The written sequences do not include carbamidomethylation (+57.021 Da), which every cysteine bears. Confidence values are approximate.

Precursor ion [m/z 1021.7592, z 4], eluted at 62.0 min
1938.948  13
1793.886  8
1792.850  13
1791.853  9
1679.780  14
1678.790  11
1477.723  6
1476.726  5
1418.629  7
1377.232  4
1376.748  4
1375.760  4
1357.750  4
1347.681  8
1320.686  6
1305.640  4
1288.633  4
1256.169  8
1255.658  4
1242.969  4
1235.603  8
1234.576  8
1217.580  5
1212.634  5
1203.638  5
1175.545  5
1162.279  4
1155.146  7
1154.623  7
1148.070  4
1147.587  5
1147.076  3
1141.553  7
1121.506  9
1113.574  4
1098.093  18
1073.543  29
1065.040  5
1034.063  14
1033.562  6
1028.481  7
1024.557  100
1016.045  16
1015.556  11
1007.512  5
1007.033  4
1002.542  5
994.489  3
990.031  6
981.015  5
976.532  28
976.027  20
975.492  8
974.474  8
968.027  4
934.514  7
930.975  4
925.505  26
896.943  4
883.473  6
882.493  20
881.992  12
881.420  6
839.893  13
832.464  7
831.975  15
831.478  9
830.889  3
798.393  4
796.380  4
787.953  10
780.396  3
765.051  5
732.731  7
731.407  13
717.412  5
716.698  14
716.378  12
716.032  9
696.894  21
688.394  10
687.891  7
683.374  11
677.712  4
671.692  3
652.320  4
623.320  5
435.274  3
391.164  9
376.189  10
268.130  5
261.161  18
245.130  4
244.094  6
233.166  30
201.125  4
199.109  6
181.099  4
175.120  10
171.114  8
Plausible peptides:
  LFDQFFGEHLLESDLFPTSTSLS(+79.97)PFYLRPPSFLR (75%)
  LFDQFFGEHLLESDLFPTSTSLSPFYLRPPS(+79.97)FLR (20%)
The fragments leave the site open.
Taxon: Homo sapiens | Measured neutral mass: 4083.008 Da
Interpreted peaks (best match): 175.120 is y1, 435.274 is y3, 696.894 is y11++, 780.396 is y12++, 930.975 is y15++, 1073.543 is y18++, 716.032 is y18+++, 1147.076 is y19++, 765.051 is y19+++, 1203.638 is y20++, 261.161 is b2, 376.189 is b3, 798.393 is b6, 1121.506 is b9, 1234.576 is b10, 1347.681 is b11, 1476.726 is b12, 1678.790 is b14, 839.893 is b14++, 1791.853 is b15, 1938.948 is b16, 1375.760 is y11-NH3, 687.891 is y11-H2O++, 731.407 is y12-H3PO4++, 787.953 is y13-H3PO4++, 881.992 is y15-H3PO4++, 925.505 is y16-H3PO4++, 976.027 is y17-H3PO4++, 1024.557 is y18-H3PO4++, 1065.040 is y18-NH3++, 1098.093 is y19-H3PO4++, 1154.623 is y20-H3PO4++, 1255.658 is y22-H3PO4++, 1376.748 is y24-H3PO4++, 1217.580 is b10-NH3, 830.889 is b14-H2O++, 233.166 is a2, 171.114 is internal-PT-CO, 181.099 is internal-PT-H2O, 199.109 is internal-PT, 201.125 is internal-SL, 244.094 is internal-DQ, 245.130 is internal-FP, 391.164 is internal-FDQ, 688.394 is y11-H2O++ isotope, 882.493 is y15-H3PO4++ isotope, 976.532 is y17-H3PO4++ isotope, 1147.587 is y19++ isotope, 1256.169 is y22-H3PO4++ isotope, 1477.723 is b12 isotope, 1679.780 is b14 isotope, 1792.850 is b15 isotope

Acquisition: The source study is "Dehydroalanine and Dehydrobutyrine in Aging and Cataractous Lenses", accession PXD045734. The sample derives from Homo sapiens. Recorded for this sample: material: lens fiber cells; extract: urea-insoluble fraction; lens region: inner nucleus. Enzyme used for proteolysis: trypsin. MS instrument: Q Exactive | fragmentation: HCD.